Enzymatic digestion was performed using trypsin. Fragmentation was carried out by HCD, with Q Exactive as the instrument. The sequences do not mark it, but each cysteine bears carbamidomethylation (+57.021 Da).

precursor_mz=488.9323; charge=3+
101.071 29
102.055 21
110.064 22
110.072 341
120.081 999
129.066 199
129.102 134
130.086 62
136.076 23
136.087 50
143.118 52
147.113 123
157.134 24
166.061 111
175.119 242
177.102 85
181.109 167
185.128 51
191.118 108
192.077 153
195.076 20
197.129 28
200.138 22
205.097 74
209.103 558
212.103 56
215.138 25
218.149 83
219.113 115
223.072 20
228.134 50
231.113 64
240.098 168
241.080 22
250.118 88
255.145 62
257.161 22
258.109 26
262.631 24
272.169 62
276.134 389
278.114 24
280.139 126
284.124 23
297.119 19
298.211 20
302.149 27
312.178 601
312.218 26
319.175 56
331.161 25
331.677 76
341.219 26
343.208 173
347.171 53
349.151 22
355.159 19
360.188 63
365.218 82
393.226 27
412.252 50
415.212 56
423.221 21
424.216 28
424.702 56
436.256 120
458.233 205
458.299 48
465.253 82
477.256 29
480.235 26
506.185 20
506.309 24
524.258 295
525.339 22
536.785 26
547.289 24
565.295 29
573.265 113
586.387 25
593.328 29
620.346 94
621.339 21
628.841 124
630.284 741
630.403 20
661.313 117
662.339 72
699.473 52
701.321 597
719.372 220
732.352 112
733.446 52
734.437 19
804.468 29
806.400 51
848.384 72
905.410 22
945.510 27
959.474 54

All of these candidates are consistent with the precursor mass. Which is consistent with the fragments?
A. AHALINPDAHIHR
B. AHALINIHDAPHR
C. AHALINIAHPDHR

Selected: C, AHALINIAHPDHR.

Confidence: 99%
Matched peaks: 110.072 -> imm(H), 175.119 -> y1, 181.109 -> a2, 209.103 -> b2, 262.631 -> y4++, 280.139 -> b3, 298.211 -> int. ALI, 312.178 -> y2, 331.161 -> y5++, 341.219 -> int. LIN, 393.226 -> b4, 412.252 -> int. ALIN, 423.221 -> y7++, 465.253 -> y12+++, 480.235 -> y8++, 506.309 -> b5, 524.258 -> y4, 536.785 -> y9++, 593.328 -> y10++, 620.346 -> b6, 628.841 -> y11++, 661.313 -> y5, 732.352 -> y6, 733.446 -> b7, 804.468 -> b8, 959.474 -> y8